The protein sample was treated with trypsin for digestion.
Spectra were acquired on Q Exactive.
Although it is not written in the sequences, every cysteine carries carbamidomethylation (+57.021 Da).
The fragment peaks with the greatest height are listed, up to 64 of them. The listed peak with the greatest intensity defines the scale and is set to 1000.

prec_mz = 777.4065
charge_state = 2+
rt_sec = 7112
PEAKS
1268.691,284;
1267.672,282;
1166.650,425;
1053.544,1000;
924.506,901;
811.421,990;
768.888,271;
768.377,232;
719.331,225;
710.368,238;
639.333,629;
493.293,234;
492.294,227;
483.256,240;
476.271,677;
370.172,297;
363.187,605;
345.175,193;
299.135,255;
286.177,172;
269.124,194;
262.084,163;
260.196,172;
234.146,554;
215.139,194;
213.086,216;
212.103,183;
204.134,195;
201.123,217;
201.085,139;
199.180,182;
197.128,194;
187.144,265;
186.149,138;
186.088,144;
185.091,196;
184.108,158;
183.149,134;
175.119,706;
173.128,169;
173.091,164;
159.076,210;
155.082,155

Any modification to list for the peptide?
No modification to report.

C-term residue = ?
Lysine, written K.

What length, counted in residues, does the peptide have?
14 residues long.

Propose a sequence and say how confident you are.
ASQTLELTAYLESK
How sure: confident

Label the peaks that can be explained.
* 1053.544 = y9
* 811.421 = y7
* 924.506 = y8
* 476.271 = y4
* 639.333 = y5
* 363.187 = y3
* 234.146 = y2
* 370.172 = b4-H2O
* 1267.672 = y11
* 768.888 = p-NH3²⁺
* 187.144 = int TL-CO
* 483.256 = b5-H2O
* 710.368 = y6
* 159.076 = b2
* 197.128 = int TL-H2O
* 215.139 = int TL
* 269.124 = b3-H2O
* 345.175 = y3-H2O
* 286.177 = int LTA
* 173.091 = int TA
* 155.082 = int TA-H2O

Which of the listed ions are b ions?
b2.